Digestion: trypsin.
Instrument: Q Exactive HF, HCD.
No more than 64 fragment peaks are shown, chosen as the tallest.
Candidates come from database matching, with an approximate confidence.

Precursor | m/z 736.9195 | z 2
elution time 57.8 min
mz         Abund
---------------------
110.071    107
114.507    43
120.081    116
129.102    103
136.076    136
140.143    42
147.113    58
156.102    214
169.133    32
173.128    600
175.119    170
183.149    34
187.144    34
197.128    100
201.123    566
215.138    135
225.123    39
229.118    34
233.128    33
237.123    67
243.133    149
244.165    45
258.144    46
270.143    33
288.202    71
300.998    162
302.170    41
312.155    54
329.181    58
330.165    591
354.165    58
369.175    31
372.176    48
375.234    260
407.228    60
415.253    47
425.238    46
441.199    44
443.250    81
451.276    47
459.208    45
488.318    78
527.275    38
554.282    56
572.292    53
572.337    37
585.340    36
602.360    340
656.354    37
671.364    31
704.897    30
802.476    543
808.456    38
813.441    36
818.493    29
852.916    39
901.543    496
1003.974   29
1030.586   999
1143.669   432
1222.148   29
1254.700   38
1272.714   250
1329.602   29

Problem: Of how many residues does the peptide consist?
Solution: Residue count: 12.

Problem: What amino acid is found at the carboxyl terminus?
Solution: Arginine, written R.

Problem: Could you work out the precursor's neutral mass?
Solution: 1471.824 Da, the result of (m/z minus 1.00728) times 2.

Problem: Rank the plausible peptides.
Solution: SLEIEVK[Lactyl]NLSIR (confidence 90%)

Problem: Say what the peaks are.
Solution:
ion	m/z
a2	173.128
y1	175.119
b2	201.123
internal-LE-CO	215.138
internal-LE-H2O	225.123
internal-EV	229.118
internal-LE	243.133
y2	288.202
a3	302.170
b3-H2O	312.155
b3	330.165
internal-EIE-H2O	354.165
internal-EIE	372.176
y3	375.234
a4	415.253
b4-H2O	425.238
b4	443.250
y7++	451.276
y4	488.318
b5-H2O	554.282
b5	572.292
y9++	572.337
y5	602.360
b6	671.364
y6	802.476
y7	901.543
y8	1030.586
y9	1143.669
y10-H2O	1254.700
y10	1272.714

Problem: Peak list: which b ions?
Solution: b2, b3, b4, b5 and b6.

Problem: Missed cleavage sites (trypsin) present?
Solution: The peptide contains none.